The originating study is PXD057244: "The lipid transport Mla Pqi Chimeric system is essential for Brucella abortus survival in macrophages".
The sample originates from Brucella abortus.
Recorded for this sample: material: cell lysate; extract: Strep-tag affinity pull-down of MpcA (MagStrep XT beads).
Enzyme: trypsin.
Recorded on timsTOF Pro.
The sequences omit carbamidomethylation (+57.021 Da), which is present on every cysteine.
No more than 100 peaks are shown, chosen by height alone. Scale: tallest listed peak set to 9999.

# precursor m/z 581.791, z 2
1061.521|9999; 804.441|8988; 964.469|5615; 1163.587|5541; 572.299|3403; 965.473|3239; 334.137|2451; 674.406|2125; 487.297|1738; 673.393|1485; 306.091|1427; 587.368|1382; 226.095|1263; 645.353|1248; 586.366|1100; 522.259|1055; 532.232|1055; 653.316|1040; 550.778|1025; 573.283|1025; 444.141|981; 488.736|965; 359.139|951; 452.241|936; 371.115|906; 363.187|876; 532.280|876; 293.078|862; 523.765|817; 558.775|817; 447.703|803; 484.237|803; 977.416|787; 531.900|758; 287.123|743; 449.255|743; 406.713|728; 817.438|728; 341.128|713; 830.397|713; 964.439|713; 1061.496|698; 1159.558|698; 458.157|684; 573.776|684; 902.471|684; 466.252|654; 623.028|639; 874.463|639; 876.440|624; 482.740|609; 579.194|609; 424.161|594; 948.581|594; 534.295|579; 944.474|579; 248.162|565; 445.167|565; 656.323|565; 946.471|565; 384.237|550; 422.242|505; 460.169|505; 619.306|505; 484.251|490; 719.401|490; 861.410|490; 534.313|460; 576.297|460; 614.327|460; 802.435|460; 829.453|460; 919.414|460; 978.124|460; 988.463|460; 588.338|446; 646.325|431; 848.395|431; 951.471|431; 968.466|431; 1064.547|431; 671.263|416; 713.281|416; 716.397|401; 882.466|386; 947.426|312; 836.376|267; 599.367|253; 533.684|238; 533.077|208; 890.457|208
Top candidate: TPCMSVAQLR
ID confidence: 99%
Elemental formula: C47H83N15O15S2
Calculated mass: 1161.5634 Da
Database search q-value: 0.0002
From protein: Chitooligosaccharide deacetylase (BruAb1_0346, Q57F38)
Residues: 114-123
Neutral mass: 1161.567 Da
Residues the ladder does not order: A7-L9
Peak labels:
1061.521,y9
804.441,y7
964.469,y8
965.473,y8 iso1
487.297,y4
673.393,y6
586.366,y5
522.259,y9-H2O^2
573.283,p-NH3^2
359.139,b3
341.128,b3-H2O
482.740,y8^2
946.471,y8-H2O
988.463,b9
947.426,y8-NH3